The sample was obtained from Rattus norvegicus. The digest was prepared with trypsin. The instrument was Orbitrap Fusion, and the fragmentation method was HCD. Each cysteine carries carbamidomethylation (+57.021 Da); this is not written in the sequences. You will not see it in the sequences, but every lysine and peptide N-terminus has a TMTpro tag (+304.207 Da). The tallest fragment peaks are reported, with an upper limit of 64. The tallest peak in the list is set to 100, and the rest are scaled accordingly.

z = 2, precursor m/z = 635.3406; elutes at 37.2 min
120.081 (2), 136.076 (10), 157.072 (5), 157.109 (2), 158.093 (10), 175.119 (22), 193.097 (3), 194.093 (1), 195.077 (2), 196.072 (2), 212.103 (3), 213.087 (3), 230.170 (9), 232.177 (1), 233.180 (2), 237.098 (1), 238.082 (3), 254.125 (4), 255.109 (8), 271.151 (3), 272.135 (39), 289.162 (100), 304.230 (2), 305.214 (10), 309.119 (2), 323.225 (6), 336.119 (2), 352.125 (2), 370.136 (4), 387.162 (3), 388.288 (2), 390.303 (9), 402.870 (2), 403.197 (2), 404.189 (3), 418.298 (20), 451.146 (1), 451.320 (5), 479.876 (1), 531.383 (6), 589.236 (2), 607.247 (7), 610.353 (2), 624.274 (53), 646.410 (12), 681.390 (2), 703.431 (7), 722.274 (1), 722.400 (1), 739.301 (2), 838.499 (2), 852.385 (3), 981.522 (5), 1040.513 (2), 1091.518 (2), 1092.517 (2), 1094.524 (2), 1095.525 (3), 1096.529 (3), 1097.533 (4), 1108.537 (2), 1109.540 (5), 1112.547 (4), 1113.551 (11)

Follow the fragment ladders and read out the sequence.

The precursor ion (m/z 635.3406, charge 2+) has a neutral mass of 1268.667 Da.

The y-ion series, read from the C-terminus, with a start of 19.018 (water plus a proton):
y1 175.119: +156.101 = R
y2 289.162: +114.043 = N
y3 404.189: +115.027 = D
y5 624.274: +220.085 = a mass that would fit G + Y
y6 739.301: +115.027 = D
y7 852.385: +113.084 = L/I
Intact peptide (MH+) less the final y ion: 417.29 = L/I with the terminal +304.21

For the b series, read from the N-terminus and start from a proton (1.007):
b1 418.298: +417.291 = L/I with the terminal +304.21
b2 531.383: +113.085 = L/I
b3 646.410: +115.027 = D
b4 703.431: +57.021 = G
b6 981.522: +278.091 = a mass that would fit D + Y, or F + M, or M + M(+15.99)
What is left from the last b ion to MH+ less water: 270.14 = a mass that would fit N + R

Across the two ladders, b 703.431 to the complement of y 404.189: 163.06 = Y

The spectrum is assigned to LLDGYDNR, calculated mass 1268.669 Da. The ladders do not distinguish L from I.

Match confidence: 99%
Fragment matches:
| m/z | ion |
|---|---|
| 289.162 | y2 |
| 624.274 | y5 |
| 272.135 | y2-NH3 |
| 175.119 | y1 |
| 418.298 | b1 |
| 646.410 | b3 |
| 305.214 | tag ion |
| 136.076 | Y immonium |
| 158.093 | y1-NH3 |
| 390.303 | a1 |
| 703.431 | b4 |
| 607.247 | y5-NH3 |
| 531.383 | b2 |
| 981.522 | b6 |
| 852.385 | y7 |
| 387.162 | y3-NH3 |
| 404.189 | y3 |
| 271.151 | y2-H2O |
| 336.119 | internal DGY |
| 157.109 | y1-H2O |
| 739.301 | y6 |
| 451.146 | internal DGYD |
| 722.274 | y6-NH3 |